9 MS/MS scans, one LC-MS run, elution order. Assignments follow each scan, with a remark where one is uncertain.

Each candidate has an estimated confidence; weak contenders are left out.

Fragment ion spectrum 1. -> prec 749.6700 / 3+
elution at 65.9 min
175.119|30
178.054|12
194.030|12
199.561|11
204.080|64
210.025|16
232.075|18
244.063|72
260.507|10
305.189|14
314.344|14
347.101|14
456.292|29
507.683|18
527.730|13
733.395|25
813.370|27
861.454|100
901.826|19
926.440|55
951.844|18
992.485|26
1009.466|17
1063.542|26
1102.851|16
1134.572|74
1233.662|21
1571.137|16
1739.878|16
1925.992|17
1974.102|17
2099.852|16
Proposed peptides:
  C[Carbamidomethyl]ADQC[Carbamidomethyl]QNHVAAMGANYPALR - very strong
Precursor error: +4.6 ppm; Matched intensity: 52%; From protein: DB domain-containing protein (CELE_F55H12.4, P90889); Residues whose order the peaks leave open: C1-A2, Q4-H8, G13-A14, N15-Y16, P17-L19
Fragment ions: y(8) 861.454, y(11) 1134.572, a(2) 204.080, y(1) 175.119, y(4) 456.292, y(10) 1063.542, y(9) 992.485, y(6) 733.395, y(12) 1233.662, b(2) 232.075, b(8) 2+ 507.683, b(3) 347.101

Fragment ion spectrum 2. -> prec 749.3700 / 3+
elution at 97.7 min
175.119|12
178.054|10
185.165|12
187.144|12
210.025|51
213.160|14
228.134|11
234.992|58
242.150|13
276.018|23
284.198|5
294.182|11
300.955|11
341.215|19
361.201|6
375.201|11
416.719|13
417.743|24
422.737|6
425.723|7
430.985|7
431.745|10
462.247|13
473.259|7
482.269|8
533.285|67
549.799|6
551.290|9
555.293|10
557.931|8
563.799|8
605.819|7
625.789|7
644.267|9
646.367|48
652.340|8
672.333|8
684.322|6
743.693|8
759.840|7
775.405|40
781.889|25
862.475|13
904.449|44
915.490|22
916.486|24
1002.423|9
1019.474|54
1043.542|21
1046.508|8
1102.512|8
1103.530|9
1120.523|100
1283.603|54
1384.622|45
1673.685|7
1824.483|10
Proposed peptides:
  HGDKIPTITYTDEEIATWR - very strong
Precursor error: -5.9 ppm; Matched intensity: 56%; From protein: Phenylalanine-4-hydroxylase (pah-1, P90925); Residues whose order the peaks leave open: H1-I5, P6-T7
Fragment ions: y(9) 1120.523, y(4) 533.285, y(10) 1283.603, y(8) 1019.474, y(5) 646.367, y(11) 1384.622, y(7) 904.449, y(6) 775.405, y(3) 462.247, b(8) 862.475, y(1) 175.119, b(7) 2+ 375.201, b(10)-NH3 2+ 555.293, b(8) 2+ 431.745, b(5) 551.290, y(9)-H2O 1102.512, b(9) 2+ 482.269, y(18)-NH3 2+ 1046.508, precursor-NH3 3+ 743.693, b(10) 2+ 563.799, b(11)-NH3 2+ 605.819, b(9)-H2O 2+ 473.259, y(2) 361.201, b(8)-H2O 2+ 422.737, y(11)-NH3 2+ 684.322

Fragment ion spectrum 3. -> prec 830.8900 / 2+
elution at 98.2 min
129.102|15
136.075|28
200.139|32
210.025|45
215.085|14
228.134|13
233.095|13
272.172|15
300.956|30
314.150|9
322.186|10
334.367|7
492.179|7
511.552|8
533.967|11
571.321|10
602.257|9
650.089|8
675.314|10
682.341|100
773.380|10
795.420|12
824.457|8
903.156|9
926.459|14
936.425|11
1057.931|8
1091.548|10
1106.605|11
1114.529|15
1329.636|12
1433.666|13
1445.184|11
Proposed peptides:
  MTVTNGMMIPSYSTK - strong
Precursor error: -1.0 ppm; Matched intensity: 43%; From protein: Probable urocanate hydratase (Y51H4A.7, Q9NAE2); Residues whose order the peaks leave open: M1-T2, T4-N5, G6-M7, P10-K15
Fragment ions: y(6) 682.341, immonium Y 136.075, y(10) 1114.529, y(1)-H2O 129.102, b(2)-H2O 215.085, y(8) 926.459, b(2) 233.095, y(7) 795.420, y(12) 1329.636, b(3)-H2O 314.150

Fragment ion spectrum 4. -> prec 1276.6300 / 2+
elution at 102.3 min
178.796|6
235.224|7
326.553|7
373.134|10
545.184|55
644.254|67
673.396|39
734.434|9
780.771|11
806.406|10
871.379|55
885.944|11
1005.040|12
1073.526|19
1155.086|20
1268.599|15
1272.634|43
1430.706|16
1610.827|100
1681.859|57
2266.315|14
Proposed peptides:
  [Acetyl]-SDAGGDVQVAPAAVAQGPMDKEGALR - strong
Precursor error: +4.6 ppm; Matched intensity: 76%; From protein: Small ribosomal subunit protein eS12 (rps-12, P49196); Residues whose order the peaks leave open: S1-G4, G5-D6, Q8-V9, P11-V14, A15-Q16, G17-D20, K21-R26
Fragment ions: y(16) 1610.827, b(7) 644.254, y(17) 1681.859, b(9) 871.379, b(6) 545.184, y(12) 1272.634, y(6) 673.396, y(10) 1073.526, b(4) 373.134

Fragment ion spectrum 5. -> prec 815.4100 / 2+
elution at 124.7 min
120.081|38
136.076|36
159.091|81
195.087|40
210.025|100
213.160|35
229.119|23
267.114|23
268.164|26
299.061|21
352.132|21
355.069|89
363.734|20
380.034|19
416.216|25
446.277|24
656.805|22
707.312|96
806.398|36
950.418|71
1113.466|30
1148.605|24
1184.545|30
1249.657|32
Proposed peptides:
  HGDATAMSTLAQWLK - strong
Precursor error: +4.5 ppm; Matched intensity: 28%; From protein: 26S proteasome non-ATPase regulatory subunit 1 (rpn-2, Q18115); Residues whose order the peaks leave open: H1-G2, D3-A4, A6-Q12, W13-K15
Fragment ions: immonium W 159.091, b(2) 195.087, precursor-H2O 2+ 806.398, y(11) 1249.657, b(12) 1184.545, y(10) 1148.605, y(3) 446.277

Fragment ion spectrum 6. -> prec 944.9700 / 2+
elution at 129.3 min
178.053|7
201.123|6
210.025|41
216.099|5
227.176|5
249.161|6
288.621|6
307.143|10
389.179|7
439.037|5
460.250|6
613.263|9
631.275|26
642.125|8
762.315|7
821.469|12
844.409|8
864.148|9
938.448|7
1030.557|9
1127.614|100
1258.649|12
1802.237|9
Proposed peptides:
  TPMTEAMPPTVLAEIC[Carbamidomethyl]K - strong
Precursor error: +5.8 ppm; Matched intensity: 56%; From protein: (3R)-3-hydroxyacyl-CoA dehydrogenase (dhs-25, Q19246); Residues whose order the peaks leave open: T1-A6, P9-I15, C16-K17
Fragment ions: y(10) 1127.614, b(6) 631.275, y(11) 1258.649, y(2) 307.143, b(6)-H2O 613.263, y(9) 1030.557, b(7) 762.315, int. TV 201.123

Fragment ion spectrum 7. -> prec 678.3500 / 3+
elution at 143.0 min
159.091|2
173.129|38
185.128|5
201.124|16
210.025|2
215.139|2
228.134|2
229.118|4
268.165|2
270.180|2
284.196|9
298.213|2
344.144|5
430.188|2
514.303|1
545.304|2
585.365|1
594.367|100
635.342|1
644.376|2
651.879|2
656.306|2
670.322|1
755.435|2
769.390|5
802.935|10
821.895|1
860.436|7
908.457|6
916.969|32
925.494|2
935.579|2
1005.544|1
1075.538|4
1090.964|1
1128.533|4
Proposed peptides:
  TVNDWDDPRLFTLTALR - strong
Precursor error: -4.7 ppm; Matched intensity: 73%; From protein: Probable glutamine--tRNA ligase (qars-1, O62431); Residues whose order the peaks leave open: T1-V2, N3-D6, P8-R17
Fragment ions: y(10) 2+ 594.367, a(2) 173.129, y(15) 2+ 916.969, b(2) 201.124, y(15)-NH3 2+ 908.457, int. AL 185.128, int. TL 215.139, immonium W 159.091, y(11) 2+ 651.879, y(10)-H2O 2+ 585.365

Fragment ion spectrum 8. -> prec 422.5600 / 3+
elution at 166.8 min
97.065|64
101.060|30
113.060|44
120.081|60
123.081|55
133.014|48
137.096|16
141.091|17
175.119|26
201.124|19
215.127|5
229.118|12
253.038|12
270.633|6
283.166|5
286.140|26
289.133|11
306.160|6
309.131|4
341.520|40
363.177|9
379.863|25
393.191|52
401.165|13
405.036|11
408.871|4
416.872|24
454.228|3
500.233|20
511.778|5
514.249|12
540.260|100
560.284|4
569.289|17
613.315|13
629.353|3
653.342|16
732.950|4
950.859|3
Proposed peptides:
  VDIGDILFSMR - strong
Precursor error: +7.6 ppm; Matched intensity: 41%; From protein: Large ribosomal subunit protein uL16 (rpl-10L, Q09533); Residues whose order the peaks leave open: V1-D5
Fragment ions: y(4) 540.260, immonium F 120.081, y(3) 393.191, y(1) 175.119, int. DIG 286.140, b(5) 500.233, y(5) 653.342, int. DIGD 401.165, b(6) 613.315, y(2)-NH3 289.133, y(2) 306.160, y(4) 2+ 270.633

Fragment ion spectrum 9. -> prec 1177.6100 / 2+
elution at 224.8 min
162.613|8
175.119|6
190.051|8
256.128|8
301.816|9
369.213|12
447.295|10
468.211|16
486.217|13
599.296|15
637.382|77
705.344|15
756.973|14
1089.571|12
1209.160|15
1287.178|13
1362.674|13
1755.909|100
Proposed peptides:
  [Acetyl]-STPTGLPALNGDVLSAINDMIGR - weak
Fragment ions: y(17) 1755.909, b(5)-H2O 468.211, b(6) 599.296, y(6) 705.344, b(5) 486.217, int. PTGL 369.213, y(10) 1089.571, int. PTG 256.128, y(1) 175.119

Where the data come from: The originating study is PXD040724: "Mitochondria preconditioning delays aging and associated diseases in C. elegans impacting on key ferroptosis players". Sample from Caenorhabditis elegans. The sample: material: whole worms; extract: tryptic digest of worm lysate. The peptides result from digestion with trypsin. Instrument | Q Exactive.